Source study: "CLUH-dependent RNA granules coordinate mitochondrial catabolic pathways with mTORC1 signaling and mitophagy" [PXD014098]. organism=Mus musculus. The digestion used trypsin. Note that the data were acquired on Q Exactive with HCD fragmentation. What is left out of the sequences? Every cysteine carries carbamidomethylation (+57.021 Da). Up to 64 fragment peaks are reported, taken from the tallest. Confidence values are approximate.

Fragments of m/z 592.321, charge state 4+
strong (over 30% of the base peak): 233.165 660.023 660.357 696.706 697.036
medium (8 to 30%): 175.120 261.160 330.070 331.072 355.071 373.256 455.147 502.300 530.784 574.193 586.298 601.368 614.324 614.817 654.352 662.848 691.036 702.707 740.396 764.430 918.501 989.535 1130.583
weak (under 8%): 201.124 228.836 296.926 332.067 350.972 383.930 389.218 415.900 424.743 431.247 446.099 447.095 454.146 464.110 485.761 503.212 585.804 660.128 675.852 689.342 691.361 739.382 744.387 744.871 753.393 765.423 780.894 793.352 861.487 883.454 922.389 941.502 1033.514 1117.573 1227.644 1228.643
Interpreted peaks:
660.357	y18+++ isotope
660.023	y18+++
233.165	a2+
502.300	y4+
918.501	y8+
601.368	y5+
261.160	b2+
702.707	y19+++
764.430	y6+
989.535	y18++
175.120	y1+
373.256	y3+
1130.583	y10+
662.848	y12++
614.324	y11++
740.396	y20+++
744.871	b14-NH3++
389.218	b3+
753.393	b14++
883.454	b16++
861.487	y7+
744.387	b14-H2O++
1228.643	y11+ isotope
1033.514	y9+
431.247	y7++
1227.644	y11+
Plausible peptides:
- FLQPGSQRKPPPDGPYVEVVR - 99%
PTMs: none | Elemental formula: C108H168N30O30 | Calculated mass: 2365.2543 Da | Share of listed intensity explained: 52% | Bond coverage: 14 of 20 | From protein: Glutathione S-transferase A4 (Gsta4, P24472) | Measured neutral mass: 2365.255 Da